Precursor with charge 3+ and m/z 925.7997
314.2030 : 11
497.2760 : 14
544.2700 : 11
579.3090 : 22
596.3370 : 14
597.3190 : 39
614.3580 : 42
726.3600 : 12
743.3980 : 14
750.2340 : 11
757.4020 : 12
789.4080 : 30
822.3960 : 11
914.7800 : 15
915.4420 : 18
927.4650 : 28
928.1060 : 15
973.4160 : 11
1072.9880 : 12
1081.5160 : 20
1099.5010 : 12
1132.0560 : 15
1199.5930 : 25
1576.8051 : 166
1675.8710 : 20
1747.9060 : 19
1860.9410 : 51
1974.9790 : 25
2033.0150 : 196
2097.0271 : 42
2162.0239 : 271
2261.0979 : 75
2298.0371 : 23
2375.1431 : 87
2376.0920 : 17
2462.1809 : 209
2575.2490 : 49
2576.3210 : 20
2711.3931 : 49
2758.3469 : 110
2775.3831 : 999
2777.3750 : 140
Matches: {"SLLSNVEGDNAVPM(ox)QHNNRPTQPLK": "90%"}
Formula: C116H191N37O40S
Precursor mass error: +0.1 ppm
Bond coverage: 9 of 24
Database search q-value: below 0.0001
Protein: Carbonic anhydrase 1 (CA1, P00915)
Location: 229-253
Organism: Homo sapiens
Interpreted peaks: 2775.3831 [parent]; 2162.0239 [y(19)]; 2462.1809 [y(22)]; 2033.0150 [y(18)]; 1576.8051 [y(13)]; 2375.1431 [y(21)]; 2261.0979 [y(20)]; 1860.9410 [y(16)]; 2575.2490 [y(23)]; 614.3580 [b(6)]; 597.3190 [b(6)-NH3]; 1199.5930 [b(12)]; 1081.5160 [y(19)++]; 1675.8710 [y(14)]; 915.4420 [b(9)]; 497.2760 [b(5)-H2O]; 596.3370 [b(6)-H2O]; 743.3980 [b(7)]; 726.3600 [b(7)-NH3]; 314.2030 [b(3)]

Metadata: Sample species: Homo sapiens. The study examines protein persulfidation and total proteome changes in esophageal epithelium across healthy squamous, reflux-exposed (GERD) and metaplastic (Barrett's esophagus) tissue from patients. Experimental models altering hydrogen sulfide levels are also used. Recorded for this sample: material: esophageal biopsy. Digestion: trypsin. Spectra were acquired on timsTOF Pro 2.